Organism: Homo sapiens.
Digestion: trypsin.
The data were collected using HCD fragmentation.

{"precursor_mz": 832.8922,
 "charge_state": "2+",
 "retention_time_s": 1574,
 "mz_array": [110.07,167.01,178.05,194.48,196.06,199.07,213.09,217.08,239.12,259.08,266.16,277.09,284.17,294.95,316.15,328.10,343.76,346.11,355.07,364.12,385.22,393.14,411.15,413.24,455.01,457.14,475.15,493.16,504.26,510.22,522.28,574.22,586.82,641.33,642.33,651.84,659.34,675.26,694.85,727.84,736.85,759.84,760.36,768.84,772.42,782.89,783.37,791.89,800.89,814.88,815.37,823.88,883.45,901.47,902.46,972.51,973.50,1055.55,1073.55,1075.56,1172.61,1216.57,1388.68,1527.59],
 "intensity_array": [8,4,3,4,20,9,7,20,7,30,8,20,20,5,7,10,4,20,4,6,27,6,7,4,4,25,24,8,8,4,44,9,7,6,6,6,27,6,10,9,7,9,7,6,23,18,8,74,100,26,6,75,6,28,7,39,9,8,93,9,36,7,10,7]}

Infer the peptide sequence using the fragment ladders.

Precursor at m/z 832.8922 and 2+, hence neutral mass 1663.770 Da.

From a start of water plus a proton (19.018), the y ions read from the C-terminal end:
y2 284.17: +265.15 = a gap, perhaps H + K
y3 385.22: +101.05 = T
y4 522.28: +137.06 = H
y5 659.34: +137.06 = H
y6 772.42: +113.08 = L/I
y7 901.47: +129.05 = E
y8 972.51: +71.04 = A
y9 1073.55: +101.04 = T
y10 1172.61: +99.06 = V
The gap from the last y ion to the whole peptide (MH+) is 492.17, which corresponds to a gap, left open

The b series is read from the N-terminus and starts from a proton (1.007):
b2 277.09: +276.08 = a gap, perhaps E + M(+15.99)
b3 364.12: +87.03 = S
b4 493.16: +129.04 = E

Putting the steps together: <276.08>SEVTAELHHT<265.15>. This is not a full sequence. L = Leu or Ile.

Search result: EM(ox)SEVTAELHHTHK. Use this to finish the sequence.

276.08 = EM(ox) (calculated 276.078)
265.15 = HK (calculated 265.154)
Peptide mass: 1663.762 Da (calculated).

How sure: 99%
Fragment ions: 800.89 [p-CH4SO^2+], 1073.55 [y9], 823.88 [p-H2O^2+], 522.28 [y4], 972.51 [y8], 1172.61 [y10], 259.08 [b2-H2O], 901.47 [y7], 385.22 [y3], 659.34 [y5], 475.15 [b4-H2O], 772.42 [y6], 284.17 [y2], 346.11 [b3-H2O], 277.09 [b2], 217.08 [SE internal], 694.85 [y12^2+], 199.07 [SE-H2O internal], 574.22 [b5-H2O], 759.84 [b13^2+], 266.16 [y2-H2O], 110.07 [H immonium], 493.16 [b4], 1055.55 [y9-H2O], 1216.57 [b11-CH4SO], 586.82 [y10^2+], 316.15 [SEV internal], 213.09 [b2-CH4SO], 239.12 [HT internal], 642.33 [y11-H2O^2+], 883.45 [y7-H2O], 641.33 [y5-H2O], 364.12 [b3]